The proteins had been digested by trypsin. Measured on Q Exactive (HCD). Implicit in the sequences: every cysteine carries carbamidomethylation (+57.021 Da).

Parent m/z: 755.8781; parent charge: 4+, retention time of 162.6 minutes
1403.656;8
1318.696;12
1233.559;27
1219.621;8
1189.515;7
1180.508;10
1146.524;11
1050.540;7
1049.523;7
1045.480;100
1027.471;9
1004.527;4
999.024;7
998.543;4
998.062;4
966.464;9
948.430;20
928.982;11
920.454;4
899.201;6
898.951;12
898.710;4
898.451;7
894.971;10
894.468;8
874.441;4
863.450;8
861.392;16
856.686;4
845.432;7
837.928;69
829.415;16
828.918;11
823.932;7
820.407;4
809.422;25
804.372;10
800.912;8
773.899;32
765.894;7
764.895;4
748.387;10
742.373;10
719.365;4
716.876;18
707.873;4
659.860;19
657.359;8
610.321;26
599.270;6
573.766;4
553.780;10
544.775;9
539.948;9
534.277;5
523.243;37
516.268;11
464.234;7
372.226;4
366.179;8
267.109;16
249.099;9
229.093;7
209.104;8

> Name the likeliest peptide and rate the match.
EHVGNRGLWGLVNNAGISTPSGPNEWMK
How sure: 0.99

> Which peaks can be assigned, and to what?
NN internal (229.093); b2-H2O (249.099); b2 (267.109); b3 (366.179); y3 (464.234); b14³⁺ (516.268); y9²⁺ (523.243); b15³⁺ (539.948); b10-H2O²⁺ (544.775); b10²⁺ (553.780); y10²⁺ (573.766); b11²⁺ (610.321); b12²⁺ (659.860); b13-H2O²⁺ (707.873); b13²⁺ (716.876); b14-H2O²⁺ (764.895); b14²⁺ (773.899); b15-NH3²⁺ (800.912); y6 (804.372); b15²⁺ (809.422); b16-H2O²⁺ (828.918); b16-NH3²⁺ (829.415); b16²⁺ (837.928); b8-H2O (845.432); y7 (861.392); b8 (863.450); b17²⁺ (894.468); b17²⁺ isotope (894.971); b18-H2O²⁺ (928.982); y8 (948.430); y9-H2O (1027.471); y9 (1045.480); b9 (1049.523); y10 (1146.524); y11 (1233.559); b12 (1318.696); y13 (1403.656)

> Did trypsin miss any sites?
Cleavage did not occur after R6; the total is 1.

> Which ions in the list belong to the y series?
y3, y6, y7, y8, y9, y10, y11 and y13.

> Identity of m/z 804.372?
The peak at m/z 804.372 is y6: the last 6 residues (PNEWMK), charge 1+.

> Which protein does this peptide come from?
Retinol dehydrogenase 16 (Rdh16, O54909), residues 99 to 126.